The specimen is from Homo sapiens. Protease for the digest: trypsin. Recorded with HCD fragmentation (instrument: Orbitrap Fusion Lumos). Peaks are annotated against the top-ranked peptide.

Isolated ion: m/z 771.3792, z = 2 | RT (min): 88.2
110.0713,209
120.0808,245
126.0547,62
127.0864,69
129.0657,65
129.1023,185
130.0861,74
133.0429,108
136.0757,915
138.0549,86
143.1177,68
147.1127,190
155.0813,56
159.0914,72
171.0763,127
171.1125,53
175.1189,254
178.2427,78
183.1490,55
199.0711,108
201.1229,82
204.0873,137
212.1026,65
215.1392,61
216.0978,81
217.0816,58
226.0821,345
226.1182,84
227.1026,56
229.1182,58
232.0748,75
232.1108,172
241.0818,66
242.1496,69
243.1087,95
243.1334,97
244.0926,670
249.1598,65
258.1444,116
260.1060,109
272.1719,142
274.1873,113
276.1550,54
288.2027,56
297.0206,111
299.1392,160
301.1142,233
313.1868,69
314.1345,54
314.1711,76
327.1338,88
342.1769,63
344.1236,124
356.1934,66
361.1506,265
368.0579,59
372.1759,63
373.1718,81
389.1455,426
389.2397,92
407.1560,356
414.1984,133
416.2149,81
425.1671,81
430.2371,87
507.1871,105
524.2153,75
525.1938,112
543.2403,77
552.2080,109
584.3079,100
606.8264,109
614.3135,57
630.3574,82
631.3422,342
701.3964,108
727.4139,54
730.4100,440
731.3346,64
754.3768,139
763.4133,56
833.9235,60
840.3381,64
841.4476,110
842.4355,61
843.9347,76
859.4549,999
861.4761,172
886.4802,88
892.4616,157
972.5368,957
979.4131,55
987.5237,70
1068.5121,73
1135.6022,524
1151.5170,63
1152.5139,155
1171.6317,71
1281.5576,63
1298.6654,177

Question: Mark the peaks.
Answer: 859.4549 is y7, 972.5368 is y8, 136.0757 is immonium Y, 244.0926 is b2, 1135.6022 is y9, 730.4100 is y6, 389.1455 is b3-H2O, 407.1560 is b3, 226.0821 is b2-H2O, 631.3422 is y5, 147.1127 is y1, 129.1023 is y1-H2O, 1298.6654 is y10, 299.1392 is internal YY-CO, 258.1444 is y2-H2O, 841.4476 is y7-H2O, 552.2080 is b4-H2O, 243.1334 is internal LE, 243.1087 is internal NQ, 389.2397 is y3, 327.1338 is internal YY, 201.1229 is internal EV-CO, 216.0978 is a2, 130.0861 is y1-NH3, 242.1496 is internal QL, 356.1934 is internal NQL, 342.1769 is internal VNQ, 215.1392 is internal LE-CO, 229.1182 is internal EV, 614.3135 is y5-NH3, 276.1550 is y2

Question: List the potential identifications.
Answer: ENYYLEVNQLEK
Reliability: almost certain
Runners-up: none

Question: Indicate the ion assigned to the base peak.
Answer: m/z 859.4549 is y7: the last 7 residues (EVNQLEK), charge 1+.